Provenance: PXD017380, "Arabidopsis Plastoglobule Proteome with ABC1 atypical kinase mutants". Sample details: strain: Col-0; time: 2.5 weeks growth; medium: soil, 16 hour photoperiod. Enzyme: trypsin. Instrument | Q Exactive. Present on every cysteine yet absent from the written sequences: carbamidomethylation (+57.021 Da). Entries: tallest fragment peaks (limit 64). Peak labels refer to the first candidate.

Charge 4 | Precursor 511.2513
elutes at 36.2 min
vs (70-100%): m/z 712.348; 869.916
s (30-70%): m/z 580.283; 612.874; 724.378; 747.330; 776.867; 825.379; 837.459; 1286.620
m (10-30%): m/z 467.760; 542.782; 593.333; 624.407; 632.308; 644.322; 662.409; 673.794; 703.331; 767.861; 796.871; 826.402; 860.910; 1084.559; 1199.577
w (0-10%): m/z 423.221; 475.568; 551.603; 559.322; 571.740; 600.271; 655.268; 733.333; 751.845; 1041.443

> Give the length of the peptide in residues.
17 residues long.

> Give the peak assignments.
542.782 -> y8^2, 580.283 -> y14^3, 632.308 -> y16^3, 673.794 -> b12^2, 703.331 -> y11-18^2, 712.348 -> y11^2, 751.845 -> b13^2, 767.861 -> y12-18^2, 776.867 -> y12^2, 825.379 -> b14^2, 826.402 -> y13^2, 860.910 -> y14-18^2, 869.916 -> y14^2, 1084.559 -> y8, 1199.577 -> y9, 1286.620 -> y10

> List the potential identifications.
FGVSVEHSDSWDRFFVK (confidence 0.99)

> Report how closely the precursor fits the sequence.
The expected m/z is 511.2496, making the error +3.3 ppm.